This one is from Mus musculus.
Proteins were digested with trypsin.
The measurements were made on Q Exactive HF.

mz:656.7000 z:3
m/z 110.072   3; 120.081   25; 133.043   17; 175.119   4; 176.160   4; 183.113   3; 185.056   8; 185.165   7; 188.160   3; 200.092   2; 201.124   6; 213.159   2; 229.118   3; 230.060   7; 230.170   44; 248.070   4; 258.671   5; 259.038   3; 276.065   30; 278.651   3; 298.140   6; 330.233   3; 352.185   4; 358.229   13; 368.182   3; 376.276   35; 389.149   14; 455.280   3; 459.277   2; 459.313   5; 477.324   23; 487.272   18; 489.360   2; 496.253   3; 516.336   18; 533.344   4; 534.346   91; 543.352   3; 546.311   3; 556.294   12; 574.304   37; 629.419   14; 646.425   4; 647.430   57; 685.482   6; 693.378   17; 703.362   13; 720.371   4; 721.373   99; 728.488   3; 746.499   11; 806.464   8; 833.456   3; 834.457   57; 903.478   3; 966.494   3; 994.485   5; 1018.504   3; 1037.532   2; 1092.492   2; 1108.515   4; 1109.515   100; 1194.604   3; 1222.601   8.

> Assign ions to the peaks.
376.276: y1 +K[+229.1629]; 477.324: y2 +T; 534.346: y3 +G; 647.430: y4 +I; 746.499: y5 +V; 358.229: b1 +[+229.1629]-Q; 487.272: b2 +E; 574.304: b3 +S; 721.373: b4 +F; 834.457: b5 +L; 994.485: b6 +C[+57.0215]; 1109.515: b7 +D; 1222.601: b8 +L; 459.313: y2-H2O; 516.336: y3-H2O; 258.671: y3-H2O^2+; 629.419: y4-H2O; 728.488: y5-H2O; 556.294: b3-H2O; 703.362: b4-H2O; 1092.492: b7-NH3; 330.233: a1; 459.277: a2; 546.311: a3; 693.378: a4; 806.464: a5; 966.494: a6; 1194.604: a8; 185.165: int LV-CO; 201.124: int DL-CO; 213.159: int LV; 229.118: int DL; 248.070: int C[+57.0215]D-CO; 276.065: int C[+57.0215]D; 389.149: int LC[+57.0215]D; 120.081: immonium F; 133.043: immonium C(cam); 230.170: intact tag

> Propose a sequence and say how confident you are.
[+229.1629]-QESFLC[+57.0215]DLVIGTK[+229.1629] - 0.99

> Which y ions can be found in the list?
y1, y2, y3, y4 and y5.

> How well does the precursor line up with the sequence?
The theoretical m/z is 656.7007, which gives an error of -1.1 ppm.

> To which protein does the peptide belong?
Kelch-like protein 31 (Klhl31, Q8BWA5), residues 68 to 80.

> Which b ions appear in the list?
b1, b2, b3, b4, b5, b6, b7 and b8.